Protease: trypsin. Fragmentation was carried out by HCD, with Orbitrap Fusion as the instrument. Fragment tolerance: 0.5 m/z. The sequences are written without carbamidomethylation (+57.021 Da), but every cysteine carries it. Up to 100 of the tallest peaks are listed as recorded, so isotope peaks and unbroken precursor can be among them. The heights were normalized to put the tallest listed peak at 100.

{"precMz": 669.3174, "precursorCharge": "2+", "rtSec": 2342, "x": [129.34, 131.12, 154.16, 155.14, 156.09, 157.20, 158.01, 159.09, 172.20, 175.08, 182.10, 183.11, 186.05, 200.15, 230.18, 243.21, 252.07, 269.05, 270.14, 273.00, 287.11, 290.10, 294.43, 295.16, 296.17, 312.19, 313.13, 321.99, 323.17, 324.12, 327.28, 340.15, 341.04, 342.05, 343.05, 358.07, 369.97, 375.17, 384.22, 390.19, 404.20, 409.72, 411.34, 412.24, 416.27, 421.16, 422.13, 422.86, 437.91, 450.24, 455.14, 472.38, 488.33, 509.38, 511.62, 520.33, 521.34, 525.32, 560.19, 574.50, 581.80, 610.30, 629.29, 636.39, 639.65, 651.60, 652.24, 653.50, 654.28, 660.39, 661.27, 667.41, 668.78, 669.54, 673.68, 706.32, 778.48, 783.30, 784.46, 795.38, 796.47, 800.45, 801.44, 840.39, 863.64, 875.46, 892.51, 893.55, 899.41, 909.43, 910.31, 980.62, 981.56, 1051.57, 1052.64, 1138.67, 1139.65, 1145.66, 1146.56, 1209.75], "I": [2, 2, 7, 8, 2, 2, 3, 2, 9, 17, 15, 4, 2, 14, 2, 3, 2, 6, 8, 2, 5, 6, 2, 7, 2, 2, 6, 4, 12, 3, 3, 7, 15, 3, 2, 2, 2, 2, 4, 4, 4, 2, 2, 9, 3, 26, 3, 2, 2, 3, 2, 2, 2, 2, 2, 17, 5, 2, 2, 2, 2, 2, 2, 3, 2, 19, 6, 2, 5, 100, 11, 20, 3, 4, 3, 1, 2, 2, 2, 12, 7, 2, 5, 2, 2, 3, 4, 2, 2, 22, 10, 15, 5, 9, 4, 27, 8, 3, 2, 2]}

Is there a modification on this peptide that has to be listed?
None to report.

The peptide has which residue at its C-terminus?
Arginine, written R.

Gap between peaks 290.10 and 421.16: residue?
The residue matching the gap of 131.06 is methionine (M), residue mass 131.04.

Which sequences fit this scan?
QASAANQFVMDR
Est. probability: 99%

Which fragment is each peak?
172.20 a2 | 175.08 y1 | 182.10 b2-H2O | 200.15 b2 | 269.05 b3-H2O | 270.14 b3-NH3 | 287.11 b3 | 290.10 y2 | 340.15 b4-H2O | 341.04 b4-NH3 | 404.20 y3-NH3 | 412.24 b5-NH3 | 421.16 y3 | 422.13 y3 iso1 | 520.33 y4 | 521.34 y4 iso1 | 654.28 b7-NH3 | 660.39 p-H2O²⁺ | 778.48 y6-NH3 | 795.38 y6 | 796.47 y6 iso1 | 801.44 b8-NH3 | 892.51 y7-NH3 | 893.55 y7-NH3 iso1 | 899.41 b9-H2O | 909.43 y7 | 910.31 y7 iso1 | 980.62 y8 | 981.56 y8 iso1 | 1051.57 y9 | 1052.64 y9 iso1 | 1138.67 y10 | 1139.65 y10 iso1 | 1145.66 b11-H2O | 1209.75 y11

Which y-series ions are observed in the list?
y1, y2, y3, y4, y6, y7, y8, y9, y10 and y11.